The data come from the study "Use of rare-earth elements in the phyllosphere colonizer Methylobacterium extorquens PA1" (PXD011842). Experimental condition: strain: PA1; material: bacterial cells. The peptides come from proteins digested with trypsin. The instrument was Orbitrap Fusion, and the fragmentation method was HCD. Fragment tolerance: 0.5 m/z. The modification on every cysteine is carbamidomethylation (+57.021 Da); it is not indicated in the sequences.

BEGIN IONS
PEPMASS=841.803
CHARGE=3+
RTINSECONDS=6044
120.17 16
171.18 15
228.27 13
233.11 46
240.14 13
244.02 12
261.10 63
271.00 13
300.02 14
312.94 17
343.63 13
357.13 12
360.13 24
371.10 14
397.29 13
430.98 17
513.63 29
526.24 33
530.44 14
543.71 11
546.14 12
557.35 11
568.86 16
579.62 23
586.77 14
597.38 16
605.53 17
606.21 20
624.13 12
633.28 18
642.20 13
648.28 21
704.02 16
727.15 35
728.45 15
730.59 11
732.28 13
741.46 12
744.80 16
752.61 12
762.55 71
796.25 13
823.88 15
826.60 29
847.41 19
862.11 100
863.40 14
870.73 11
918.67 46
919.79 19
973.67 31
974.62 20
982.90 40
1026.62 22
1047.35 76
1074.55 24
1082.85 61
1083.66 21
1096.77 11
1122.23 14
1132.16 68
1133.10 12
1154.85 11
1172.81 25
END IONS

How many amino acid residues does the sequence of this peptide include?
The peptide has 23 residues.

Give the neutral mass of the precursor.
(m/z − 1.00728) × 3 = 2522.387 Da.

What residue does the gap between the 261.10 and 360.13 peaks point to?
A gap of 99.03 fits valine (V), residue mass 99.07.

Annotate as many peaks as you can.
y4 (557.35); y5++ +E (343.63); y11++ (642.20); y13++ +GI (727.15); y14++ +A (762.55); y15++ +Q (826.60); y16++ +A (862.11); y17++ +L (918.67); y18++ +Q (982.90); y19++ +E (1047.35); y20++ +A (1082.85); y21++ +V (1132.16); b2 +FI (261.10); b3 +V (360.13); b17++ (863.40); y18-H2O++ (973.67); a2 (233.11); imm(F) (120.17)

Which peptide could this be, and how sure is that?
FIVAEQLAQAGIAADILLEPERR (prob. 99%)

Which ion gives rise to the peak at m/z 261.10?
You are looking at b2 at m/z 261.10, which corresponds to the first 2 residues (FI), charge 1+.

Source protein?
mannose-1-phosphate guanylyltransferase (algA, A0A2N9AIF7), residues 71 to 93.